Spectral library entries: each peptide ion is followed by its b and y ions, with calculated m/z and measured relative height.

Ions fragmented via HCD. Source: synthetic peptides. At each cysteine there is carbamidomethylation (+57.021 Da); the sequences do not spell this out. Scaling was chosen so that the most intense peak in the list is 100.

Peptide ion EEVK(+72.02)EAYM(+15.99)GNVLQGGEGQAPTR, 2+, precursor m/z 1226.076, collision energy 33
175.119 35 y1+
259.092 20 b2+
358.161 9 b3+
373.219 60 y3+
444.257 28 y4+
629.337 53 y6+
687.320 12 b5+
758.357 19 b6+
758.379 19 y7+
815.401 23 y8+
872.422 100 y9+
1000.481 58 y10+
1113.565 71 y11+
1212.633 20 y12+
1383.698 73 y14+
1530.733 13 y15+
1693.774 11 b15+
1693.796 11 y16+

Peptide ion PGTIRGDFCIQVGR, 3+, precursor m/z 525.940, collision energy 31
155.081 1 b2+
166.108 2 y3++
175.119 12 y1+
232.140 43 y2+
286.679 1 y5++
331.209 34 y3+
366.695 7 y6++
369.213 1 b4+
440.229 15 y7++
459.267 84 y4+
502.735 1 b9++
559.277 1 b10++
572.352 100 y5+
582.336 1 b6+
697.363 1 b7+
732.382 62 y6+
879.451 12 y7+
994.477 1 y8+

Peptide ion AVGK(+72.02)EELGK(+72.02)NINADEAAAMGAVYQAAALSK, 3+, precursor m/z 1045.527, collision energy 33
147.113 14 y1+
171.113 5 b2+
228.134 13 b3+
234.145 27 y2+
347.229 23 y3+
418.266 30 y4+
428.250 17 b4+
489.303 25 y5+
557.293 14 b5+
560.340 25 y6+
585.804 4 b10++
605.318 3 y12++
642.346 9 b11++
686.336 20 b6+
688.399 15 y7+
734.886 21 b13++
792.399 6 b14++
799.420 38 b7+
851.462 62 y8+
856.441 7 b8+
856.921 12 b15++
892.439 12 b16++
927.958 7 b17++
950.531 33 y9+
1021.568 28 y10+
1056.557 28 b9+
1078.589 100 y11+
1170.600 24 b10+
1209.630 50 y12+
1280.667 30 y13+
1283.684 40 b11+
1351.704 21 y14+
1397.727 13 b12+
1422.741 7 y15+
1468.764 14 b13+
1583.791 6 b14+
1666.811 4 y17+

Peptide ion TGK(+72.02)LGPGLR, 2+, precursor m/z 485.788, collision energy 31
159.076 10 b2+
175.119 19 y1+
221.642 1 y4++
288.203 2 y2+
306.695 1 y6++
345.224 2 y3+
359.193 72 b3+
406.753 12 y7++
435.264 1 y8++
442.277 26 y4+
472.277 8 b4+
499.299 100 y5+
529.298 2 b5+
612.383 79 y6+
796.456 1 b8+
812.499 10 y7+
869.520 8 y8+

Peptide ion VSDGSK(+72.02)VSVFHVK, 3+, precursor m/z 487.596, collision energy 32
147.113 100 y1+
187.108 18 b2+
246.181 9 y2+
265.658 1 y4++
358.708 5 y6++
359.156 3 b4+
383.240 20 y3+
466.240 1 b9++
530.309 51 y4+
580.327 16 y10++
629.377 9 y5+
637.841 5 y11++
646.304 8 b6+
681.357 14 y12++
716.409 66 y6+
815.477 21 y7+
1015.594 8 y8+
1102.625 1 y9+
1159.647 1 y10+